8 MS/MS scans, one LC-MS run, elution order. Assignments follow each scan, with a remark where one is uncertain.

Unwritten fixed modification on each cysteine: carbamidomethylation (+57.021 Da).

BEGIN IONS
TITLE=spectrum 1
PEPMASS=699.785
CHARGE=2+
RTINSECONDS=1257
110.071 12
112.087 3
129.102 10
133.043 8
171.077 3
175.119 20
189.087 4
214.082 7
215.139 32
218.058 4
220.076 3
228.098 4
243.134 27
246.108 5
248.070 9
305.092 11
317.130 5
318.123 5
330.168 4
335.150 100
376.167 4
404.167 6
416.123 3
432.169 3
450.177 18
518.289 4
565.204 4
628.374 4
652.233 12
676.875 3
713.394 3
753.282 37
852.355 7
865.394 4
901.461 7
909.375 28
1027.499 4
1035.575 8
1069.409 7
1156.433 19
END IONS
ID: LESCGVTSDN[Deamidated]CR 0.99
Fragment matches:
* 112.087 = immonium R-NH3
* 133.043 = immonium C(cam)
* 171.077 = internal TS-H2O
* 175.119 = y(1)
* 189.087 = internal TS
* 215.139 = a(2)
* 218.058 = internal CG
* 220.076 = internal SC-CO
* 243.134 = b(2)
* 248.070 = internal SC
* 305.092 = internal SCG
* 317.130 = internal CGV
* 318.123 = y(2)-NH3
* 330.168 = b(3)
* 335.150 = y(2)
* 432.169 = y(3)-H2O
* 450.177 = y(3)
* 565.204 = y(4)
* 652.233 = y(5)
* 753.282 = y(6)
* 852.355 = y(7)
* 909.375 = y(8)
* 1069.409 = y(9)
* 1156.433 = y(10)

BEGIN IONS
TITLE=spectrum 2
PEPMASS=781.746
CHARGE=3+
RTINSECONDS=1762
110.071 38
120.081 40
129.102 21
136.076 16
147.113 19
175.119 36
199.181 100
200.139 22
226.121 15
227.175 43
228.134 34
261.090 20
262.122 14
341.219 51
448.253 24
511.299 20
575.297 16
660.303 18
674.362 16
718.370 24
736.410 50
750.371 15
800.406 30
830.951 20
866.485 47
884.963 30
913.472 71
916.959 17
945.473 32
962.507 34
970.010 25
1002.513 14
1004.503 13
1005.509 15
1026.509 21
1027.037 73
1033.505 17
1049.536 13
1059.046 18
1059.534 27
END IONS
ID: IINLGPVHPGPLSPEPQPM[Oxidation]GVR + a sodium ion in place of a proton (+21.982 Da) (site open) 0.40; none of these 0.60
Fragment matches:
* 110.071 = immonium H
* 175.119 = y(1)
* 199.181 = a(2)
* 227.175 = b(2)
* 341.219 = b(3)
* 511.299 = y(5)-CH4SO
* 575.297 = y(5)
* 718.370 = y(14)-CH4SO++
* 736.410 = y(7)-CH4SO
* 750.371 = y(14)++
* 800.406 = y(7)
* 884.963 = b(17)++
* 913.472 = y(18)-CH4SO++
* 916.959 = y(17)++
* 945.473 = y(18)++

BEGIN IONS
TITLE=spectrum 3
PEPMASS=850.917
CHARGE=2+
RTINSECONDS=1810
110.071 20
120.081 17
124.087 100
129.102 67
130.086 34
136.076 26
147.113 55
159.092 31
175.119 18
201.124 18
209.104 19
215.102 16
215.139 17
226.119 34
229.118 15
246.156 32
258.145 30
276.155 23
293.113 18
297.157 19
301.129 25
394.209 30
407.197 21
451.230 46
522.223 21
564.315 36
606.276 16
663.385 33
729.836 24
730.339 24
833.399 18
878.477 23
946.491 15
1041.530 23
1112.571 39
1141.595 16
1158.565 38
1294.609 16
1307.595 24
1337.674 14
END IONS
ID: YEAPQATD[Dehydrated]GLAGALDAR 0.15; YEAPQATDGLAGALD[Dehydrated]AR 0.15; YEAPQAT[Dehydrated]DGLAGALDAR 0.10; none of these 0.60
Fragment matches for the first candidate:
* 136.076 = immonium Y
* 175.119 = y(1)
* 246.156 = y(2)
* 293.113 = b(2)
* 1041.530 = y(11)
* 1112.571 = y(12)
* 1337.674 = y(14)

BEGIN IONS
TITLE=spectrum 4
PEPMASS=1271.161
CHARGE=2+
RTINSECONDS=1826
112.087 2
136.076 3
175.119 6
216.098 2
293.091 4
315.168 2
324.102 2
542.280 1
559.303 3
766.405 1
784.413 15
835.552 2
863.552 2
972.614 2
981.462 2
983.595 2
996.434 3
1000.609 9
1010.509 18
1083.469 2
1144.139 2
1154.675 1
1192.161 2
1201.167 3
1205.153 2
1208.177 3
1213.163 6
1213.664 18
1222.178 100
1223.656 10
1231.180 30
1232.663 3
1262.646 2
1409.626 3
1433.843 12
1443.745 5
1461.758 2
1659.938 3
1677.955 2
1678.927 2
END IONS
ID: RIINLGPVHPGPLS[Phospho]PEPQPMGVR 0.90
Fragment matches:
* 112.087 = immonium R-NH3
* 175.119 = y(1)
* 542.280 = y(5)-NH3
* 559.303 = y(5)
* 766.405 = b(14)++
* 784.413 = y(7)
* 835.552 = a(8)
* 863.552 = b(8)
* 972.614 = a(9)
* 983.595 = b(9)-NH3
* 1000.609 = b(9)
* 1010.509 = y(9)
* 1144.139 = y(22)-H3PO4++
* 1154.675 = b(11)
* 1222.178 = parent-H3PO4++
* 1262.646 = parent-NH3++
* 1433.843 = b(14)-H3PO4
* 1443.745 = y(14)-H3PO4
* 1659.938 = b(16)-H3PO4

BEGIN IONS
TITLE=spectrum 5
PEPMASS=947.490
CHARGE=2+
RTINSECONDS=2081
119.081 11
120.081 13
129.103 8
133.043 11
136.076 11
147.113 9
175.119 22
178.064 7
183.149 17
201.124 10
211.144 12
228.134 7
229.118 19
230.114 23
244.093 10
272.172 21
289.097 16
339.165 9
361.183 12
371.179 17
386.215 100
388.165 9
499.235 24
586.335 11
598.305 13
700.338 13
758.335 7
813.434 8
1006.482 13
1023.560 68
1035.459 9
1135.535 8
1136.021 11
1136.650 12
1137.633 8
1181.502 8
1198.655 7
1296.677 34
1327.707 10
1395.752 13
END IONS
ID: PLCQVCLPLLAQDPGGR 0.99
Fragment matches:
* 133.043 = immonium C(cam)
* 175.119 = y(1)
* 183.149 = a(2)
* 211.144 = b(2)
* 228.134 = internal QV
* 244.093 = internal QD
* 289.097 = internal CQ
* 371.179 = b(3)
* 386.215 = y(4)
* 388.165 = internal CQV
* 499.235 = b(4)
* 598.305 = b(5)
* 700.338 = y(7)
* 758.335 = b(6)
* 813.434 = y(8)
* 1023.560 = y(10)
* 1136.650 = y(11)
* 1296.677 = y(12)
* 1395.752 = y(13)

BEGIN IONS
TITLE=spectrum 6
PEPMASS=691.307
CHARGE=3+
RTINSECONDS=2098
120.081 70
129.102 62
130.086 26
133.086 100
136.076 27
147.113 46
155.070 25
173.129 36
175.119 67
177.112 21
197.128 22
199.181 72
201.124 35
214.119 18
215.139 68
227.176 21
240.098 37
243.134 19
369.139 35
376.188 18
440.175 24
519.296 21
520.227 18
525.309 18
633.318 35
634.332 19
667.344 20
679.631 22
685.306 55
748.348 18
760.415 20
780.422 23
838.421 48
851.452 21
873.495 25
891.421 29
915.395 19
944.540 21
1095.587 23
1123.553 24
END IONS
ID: ELESQISELQEDLESER and a potassium ion in place of a proton (+37.956 Da), position not fixed by the fragments 0.40; none of these 0.60
Fragment matches:
* 175.119 = y(1)
* 215.139 = a(2)
* 243.134 = b(2)
* 633.318 = y(5)
* 685.306 = parent-H2O+++
* 748.348 = y(6)
* 915.395 = y(15)++

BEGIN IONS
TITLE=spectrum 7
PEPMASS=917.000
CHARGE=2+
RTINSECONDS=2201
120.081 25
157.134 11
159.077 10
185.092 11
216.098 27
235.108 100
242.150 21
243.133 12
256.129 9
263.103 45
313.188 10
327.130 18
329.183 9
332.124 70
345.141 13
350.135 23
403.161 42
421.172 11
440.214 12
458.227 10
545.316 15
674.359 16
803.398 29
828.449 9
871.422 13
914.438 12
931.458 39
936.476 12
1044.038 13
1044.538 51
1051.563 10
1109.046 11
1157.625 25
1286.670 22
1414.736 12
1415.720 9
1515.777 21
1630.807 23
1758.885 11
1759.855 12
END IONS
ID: SPTPYKKQLNEELQR with an M+2 precursor 0.30; none of these 0.70
Fragment matches:
* 185.092 = b(2)
* 674.359 = b(6)
* 1157.625 = b(10)
* 1286.670 = b(11)
* 1415.720 = b(12)

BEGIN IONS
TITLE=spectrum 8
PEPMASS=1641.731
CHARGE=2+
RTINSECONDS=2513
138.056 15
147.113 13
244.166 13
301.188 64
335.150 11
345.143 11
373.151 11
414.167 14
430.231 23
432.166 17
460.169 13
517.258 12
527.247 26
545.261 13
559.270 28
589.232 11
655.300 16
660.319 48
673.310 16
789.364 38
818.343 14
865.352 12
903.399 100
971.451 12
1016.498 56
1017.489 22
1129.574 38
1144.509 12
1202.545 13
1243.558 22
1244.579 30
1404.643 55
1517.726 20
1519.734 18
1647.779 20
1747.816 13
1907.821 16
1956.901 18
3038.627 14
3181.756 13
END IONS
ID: ATDGSLQSEDWALNM[Oxidation]EICDIINETEEGPK with an M+1 precursor 0.99
Fragment matches:
* 147.113 = y(1)
* 244.166 = y(2)
* 301.188 = y(3)
* 345.143 = b(4)
* 373.151 = internal DWA
* 414.167 = b(5)-H2O
* 430.231 = y(4)
* 432.166 = b(5)
* 460.169 = internal QSED
* 527.247 = b(6)-H2O
* 545.261 = b(6)
* 559.270 = y(5)
* 655.300 = b(7)-H2O
* 660.319 = y(6)
* 673.310 = b(7)
* 789.364 = y(7)
* 903.399 = y(8)
* 1016.498 = y(9)
* 1129.574 = y(10)
* 1244.579 = y(11)
* 1404.643 = y(12)
* 1517.726 = y(13)
* 1907.821 = y(16)

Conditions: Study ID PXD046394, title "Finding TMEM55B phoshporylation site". The sample derives from Homo sapiens. Experimental condition: strain: U2OS; material: cells; genotype: TMEM55B wild type-GFP expression (adenovirus); treatment: sodium arsenite; dose: 300 µM; time: 2 h; extract: GFP pull-down, gel band, chymotrypsin digest. Instrument = Orbitrap Fusion Lumos; fragmentation = HCD.